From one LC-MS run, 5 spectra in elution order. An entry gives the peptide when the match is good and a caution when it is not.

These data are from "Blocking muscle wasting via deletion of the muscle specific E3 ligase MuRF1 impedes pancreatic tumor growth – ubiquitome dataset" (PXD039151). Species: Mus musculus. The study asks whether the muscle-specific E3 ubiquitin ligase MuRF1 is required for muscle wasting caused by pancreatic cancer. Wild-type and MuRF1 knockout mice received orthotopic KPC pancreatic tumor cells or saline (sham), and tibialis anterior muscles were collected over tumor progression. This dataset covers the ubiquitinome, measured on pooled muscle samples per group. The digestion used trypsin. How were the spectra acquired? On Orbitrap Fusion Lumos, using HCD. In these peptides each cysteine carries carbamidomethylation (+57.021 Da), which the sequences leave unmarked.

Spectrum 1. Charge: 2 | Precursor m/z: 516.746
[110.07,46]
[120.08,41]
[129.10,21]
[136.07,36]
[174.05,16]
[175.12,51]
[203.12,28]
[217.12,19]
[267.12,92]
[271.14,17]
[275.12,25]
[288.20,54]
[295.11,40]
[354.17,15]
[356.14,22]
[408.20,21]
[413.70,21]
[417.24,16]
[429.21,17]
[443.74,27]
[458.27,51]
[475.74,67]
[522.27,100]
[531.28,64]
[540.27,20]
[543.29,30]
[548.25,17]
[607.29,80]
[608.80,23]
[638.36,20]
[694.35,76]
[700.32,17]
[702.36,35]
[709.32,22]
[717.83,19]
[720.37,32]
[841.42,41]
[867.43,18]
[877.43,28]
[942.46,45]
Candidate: no reliable match

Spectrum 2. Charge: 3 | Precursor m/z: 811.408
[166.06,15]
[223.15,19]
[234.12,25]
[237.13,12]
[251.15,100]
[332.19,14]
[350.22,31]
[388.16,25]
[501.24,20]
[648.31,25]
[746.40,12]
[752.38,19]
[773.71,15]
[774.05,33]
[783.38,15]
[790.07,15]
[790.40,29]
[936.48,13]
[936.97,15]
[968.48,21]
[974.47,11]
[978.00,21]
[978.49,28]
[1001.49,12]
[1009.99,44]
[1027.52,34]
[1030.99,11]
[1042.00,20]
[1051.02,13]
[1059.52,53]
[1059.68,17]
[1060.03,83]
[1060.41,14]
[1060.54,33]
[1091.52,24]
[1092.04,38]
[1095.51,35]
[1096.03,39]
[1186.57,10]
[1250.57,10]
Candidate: no reliable match

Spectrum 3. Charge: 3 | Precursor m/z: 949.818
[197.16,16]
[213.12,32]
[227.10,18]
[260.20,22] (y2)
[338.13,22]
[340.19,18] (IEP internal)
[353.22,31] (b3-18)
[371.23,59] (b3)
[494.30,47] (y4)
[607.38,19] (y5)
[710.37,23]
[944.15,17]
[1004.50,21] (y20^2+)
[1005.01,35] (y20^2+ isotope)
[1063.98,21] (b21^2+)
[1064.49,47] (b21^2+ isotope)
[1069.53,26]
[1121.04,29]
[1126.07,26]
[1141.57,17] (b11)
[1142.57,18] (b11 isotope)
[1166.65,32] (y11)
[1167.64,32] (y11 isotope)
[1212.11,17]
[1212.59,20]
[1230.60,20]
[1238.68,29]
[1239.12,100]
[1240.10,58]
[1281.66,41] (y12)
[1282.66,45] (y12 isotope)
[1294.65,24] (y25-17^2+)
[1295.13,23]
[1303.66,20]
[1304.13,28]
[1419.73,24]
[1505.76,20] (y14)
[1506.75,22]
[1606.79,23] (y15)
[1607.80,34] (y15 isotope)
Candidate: KIEPELEGSSAVTSHDSSTNGLISFIK as its M+1 isotope
Estimated probability: 90%
Matched intensity: 52%

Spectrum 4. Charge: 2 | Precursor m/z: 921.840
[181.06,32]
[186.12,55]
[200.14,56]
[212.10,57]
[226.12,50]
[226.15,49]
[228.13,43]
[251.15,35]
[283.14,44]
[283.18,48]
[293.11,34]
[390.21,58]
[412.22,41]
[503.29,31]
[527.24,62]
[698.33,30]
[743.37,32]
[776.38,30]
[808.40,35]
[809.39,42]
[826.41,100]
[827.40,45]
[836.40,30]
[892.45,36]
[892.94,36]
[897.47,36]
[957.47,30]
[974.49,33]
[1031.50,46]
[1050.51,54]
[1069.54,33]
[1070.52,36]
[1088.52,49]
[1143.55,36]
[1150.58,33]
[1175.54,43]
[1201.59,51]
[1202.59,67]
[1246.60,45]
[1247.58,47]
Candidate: none found

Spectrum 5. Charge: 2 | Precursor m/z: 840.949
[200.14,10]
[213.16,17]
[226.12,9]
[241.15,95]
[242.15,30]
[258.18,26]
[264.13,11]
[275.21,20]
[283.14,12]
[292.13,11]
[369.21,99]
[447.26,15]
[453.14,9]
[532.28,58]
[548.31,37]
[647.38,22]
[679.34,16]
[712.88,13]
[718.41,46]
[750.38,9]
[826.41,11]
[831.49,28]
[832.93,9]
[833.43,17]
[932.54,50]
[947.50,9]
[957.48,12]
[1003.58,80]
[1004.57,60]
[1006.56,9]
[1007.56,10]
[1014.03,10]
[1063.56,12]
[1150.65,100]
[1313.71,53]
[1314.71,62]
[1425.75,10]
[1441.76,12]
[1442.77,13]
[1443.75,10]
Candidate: unknown